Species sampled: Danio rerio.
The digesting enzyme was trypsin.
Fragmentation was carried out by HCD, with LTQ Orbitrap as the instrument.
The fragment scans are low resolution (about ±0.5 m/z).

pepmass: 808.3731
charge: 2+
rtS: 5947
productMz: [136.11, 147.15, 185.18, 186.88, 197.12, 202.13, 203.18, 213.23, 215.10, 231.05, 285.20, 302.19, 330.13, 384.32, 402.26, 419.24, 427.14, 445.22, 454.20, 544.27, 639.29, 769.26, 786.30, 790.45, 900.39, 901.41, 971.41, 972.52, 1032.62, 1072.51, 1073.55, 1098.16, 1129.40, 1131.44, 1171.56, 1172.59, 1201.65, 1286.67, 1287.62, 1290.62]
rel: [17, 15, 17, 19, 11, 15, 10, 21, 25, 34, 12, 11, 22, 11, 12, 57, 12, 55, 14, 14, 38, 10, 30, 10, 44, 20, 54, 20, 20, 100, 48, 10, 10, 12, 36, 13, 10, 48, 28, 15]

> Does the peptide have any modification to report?
No modification to report.

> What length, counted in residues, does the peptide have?
Peptide length = 14 residues.

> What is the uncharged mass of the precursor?
1614.732 Da, the result of (m/z minus 1.00728) times 2.

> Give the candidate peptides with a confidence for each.
DDVDVTANFGYPFR (very high)

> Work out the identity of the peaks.
136.11 Y immonium, 231.05 b2, 302.19 a3, 330.13 b3, 402.26 y3-NH3, 419.24 y3, 427.14 b4-H2O, 445.22 b4, 544.27 b5, 639.29 y5, 769.26 y6-NH3, 786.30 y6, 900.39 y7, 901.41 y7 isotope, 971.41 y8, 972.52 y8 isotope, 1072.51 y9, 1073.55 y9 isotope, 1171.56 y10, 1172.59 y10 isotope, 1286.67 y11, 1287.62 y11 isotope

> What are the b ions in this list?
b2, b3, b4 and b5.

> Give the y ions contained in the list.
y3, y5, y6, y7, y8, y9, y10 and y11.

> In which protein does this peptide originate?
Synaptophysin-like 2a (sypl2a, F1Q7F9), residues 57 to 70.